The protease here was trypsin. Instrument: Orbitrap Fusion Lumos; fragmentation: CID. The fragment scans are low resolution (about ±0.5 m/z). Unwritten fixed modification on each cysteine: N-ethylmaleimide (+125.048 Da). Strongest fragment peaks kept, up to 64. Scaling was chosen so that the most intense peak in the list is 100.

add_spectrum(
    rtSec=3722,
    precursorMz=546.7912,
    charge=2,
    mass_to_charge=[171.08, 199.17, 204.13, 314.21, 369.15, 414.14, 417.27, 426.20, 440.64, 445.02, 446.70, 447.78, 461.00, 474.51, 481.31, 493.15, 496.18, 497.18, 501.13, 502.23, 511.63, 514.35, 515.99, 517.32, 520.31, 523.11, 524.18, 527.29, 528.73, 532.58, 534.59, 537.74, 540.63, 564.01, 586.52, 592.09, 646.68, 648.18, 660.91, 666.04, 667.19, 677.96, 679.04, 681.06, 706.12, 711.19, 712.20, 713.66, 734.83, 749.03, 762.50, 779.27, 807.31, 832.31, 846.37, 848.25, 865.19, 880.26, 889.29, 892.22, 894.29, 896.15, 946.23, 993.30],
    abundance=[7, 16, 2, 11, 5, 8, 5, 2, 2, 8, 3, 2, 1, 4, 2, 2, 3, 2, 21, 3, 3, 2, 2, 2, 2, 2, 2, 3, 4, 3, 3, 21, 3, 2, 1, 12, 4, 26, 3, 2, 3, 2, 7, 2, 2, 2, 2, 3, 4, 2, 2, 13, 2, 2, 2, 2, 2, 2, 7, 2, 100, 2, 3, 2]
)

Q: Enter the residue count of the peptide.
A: Its length is 10 residues.

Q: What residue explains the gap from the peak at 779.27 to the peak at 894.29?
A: Taking the difference yields 115.02, in agreement with aspartate (D), residue mass 115.03.

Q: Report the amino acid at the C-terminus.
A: Lysine, written K.

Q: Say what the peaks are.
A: y2 +GK 204.13 | y4 +PI 414.14 | y5 +S 501.13 | y6 +F 648.18 | y7 +M 779.27 | y8 +D 894.29 | b2 +VV 199.17 | b3 +D 314.21 | b4 +M 445.02 | b5 +F 592.09 | b6 +S 679.04 | b8 +PI 889.29 | b9 +G 946.23 | a2 171.08 | prec-H2O++ 537.74 | y5 iso1 502.23

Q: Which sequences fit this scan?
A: VVDMFSPIGK, probability 99%

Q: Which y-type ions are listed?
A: y2, y4, y5, y6, y7 and y8.

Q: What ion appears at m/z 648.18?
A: Ion: y6. m/z: 648.18. Corresponds to the last 6 residues (FSPIGK), charge 1+.